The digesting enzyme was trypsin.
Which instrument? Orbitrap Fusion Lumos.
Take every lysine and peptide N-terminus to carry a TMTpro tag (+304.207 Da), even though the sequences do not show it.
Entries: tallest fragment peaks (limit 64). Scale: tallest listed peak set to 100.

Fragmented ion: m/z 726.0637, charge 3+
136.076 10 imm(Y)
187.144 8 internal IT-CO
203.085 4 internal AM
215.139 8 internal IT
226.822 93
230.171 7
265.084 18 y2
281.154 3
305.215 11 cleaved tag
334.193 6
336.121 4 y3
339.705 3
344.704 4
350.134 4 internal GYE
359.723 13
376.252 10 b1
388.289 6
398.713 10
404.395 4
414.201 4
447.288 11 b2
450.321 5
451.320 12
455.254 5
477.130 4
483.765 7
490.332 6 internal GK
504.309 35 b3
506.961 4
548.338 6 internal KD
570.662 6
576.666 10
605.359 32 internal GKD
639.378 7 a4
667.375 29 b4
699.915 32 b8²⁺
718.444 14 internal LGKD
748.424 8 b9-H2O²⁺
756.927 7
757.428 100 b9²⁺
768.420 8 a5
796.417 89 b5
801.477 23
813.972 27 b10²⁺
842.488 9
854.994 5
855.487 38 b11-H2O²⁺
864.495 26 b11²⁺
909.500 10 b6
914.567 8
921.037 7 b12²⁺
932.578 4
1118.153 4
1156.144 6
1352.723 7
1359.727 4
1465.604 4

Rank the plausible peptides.
AAGYELGKDITLAMD
Chance of being right: 99%

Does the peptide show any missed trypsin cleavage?
1 in total, after K8.